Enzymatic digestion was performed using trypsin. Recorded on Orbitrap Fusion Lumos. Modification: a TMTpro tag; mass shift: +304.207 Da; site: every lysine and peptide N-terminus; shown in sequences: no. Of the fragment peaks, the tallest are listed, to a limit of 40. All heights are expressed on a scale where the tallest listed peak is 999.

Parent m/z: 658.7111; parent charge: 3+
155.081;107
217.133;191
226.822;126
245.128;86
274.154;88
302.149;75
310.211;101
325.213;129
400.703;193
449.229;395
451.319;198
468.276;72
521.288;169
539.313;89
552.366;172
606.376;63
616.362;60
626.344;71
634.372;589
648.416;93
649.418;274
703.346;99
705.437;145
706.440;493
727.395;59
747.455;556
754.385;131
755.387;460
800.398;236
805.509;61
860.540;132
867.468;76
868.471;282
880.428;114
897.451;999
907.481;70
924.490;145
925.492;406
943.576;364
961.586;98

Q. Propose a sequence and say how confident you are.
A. YASEIGPFVGPTK
Assignment confidence: 99%

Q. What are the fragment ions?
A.
ion	m/z
y1	451.319
y2	552.366
y3	649.418
y3^2+	325.213
y4	706.440
y5	805.509
b1	468.276
b2	539.313
b3	626.344
b4	755.387
b5	868.471
b6	925.492
b6-H2O	907.481
a4	727.395
int. GPF	302.149
Probable co-eluting peptide: ESILLTIPPGSQAGQR [z=3] - b2 521.288, b3 634.372, y7 703.346, b4 747.455, y8 800.398, b5 860.540, y9 897.451, b6 961.586